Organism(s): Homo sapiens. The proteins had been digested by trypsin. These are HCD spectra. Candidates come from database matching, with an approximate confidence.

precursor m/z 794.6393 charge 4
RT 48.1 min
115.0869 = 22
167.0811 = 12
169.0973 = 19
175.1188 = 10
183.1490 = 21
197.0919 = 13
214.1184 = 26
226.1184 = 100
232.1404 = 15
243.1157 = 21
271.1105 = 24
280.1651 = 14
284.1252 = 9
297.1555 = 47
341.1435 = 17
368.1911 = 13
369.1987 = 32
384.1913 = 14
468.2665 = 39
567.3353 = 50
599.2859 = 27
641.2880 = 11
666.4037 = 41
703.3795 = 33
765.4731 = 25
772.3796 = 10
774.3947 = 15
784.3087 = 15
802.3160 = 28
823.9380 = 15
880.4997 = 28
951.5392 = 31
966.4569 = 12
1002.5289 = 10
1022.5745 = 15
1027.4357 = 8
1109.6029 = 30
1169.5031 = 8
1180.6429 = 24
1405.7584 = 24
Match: GPADSGWM[Oxidation]PQAAPC[Carbamidomethyl]LSGAPQASAADVVVVHGR - moderate or GPADSGWMPQAAP[Oxidation]C[Carbamidomethyl]LSGAPQASAADVVVVHGR - very low
Same sequence; the site is what is uncertain.
Source protein: 3-ketoacyl-CoA thiolase, peroxisomal (ACAA1, P09110)
Location: 13-44
Precursor neutral mass: 3174.528 Da
Assigned peaks, assuming the first:
169.0973: int PA
175.1188: y(1)
226.1184: b(3)
232.1404: y(2)
284.1252: int PAD
297.1555: int PQA
341.1435: b(4)
368.1911: int PQAA
369.1987: y(3)
468.2665: y(4)
567.3353: y(5)
666.4037: y(6)
703.3795: y(14)^2+
765.4731: y(7)
880.4997: y(8)
951.5392: y(9)
1022.5745: y(10)
1109.6029: y(11)
1180.6429: y(12)
1405.7584: y(14)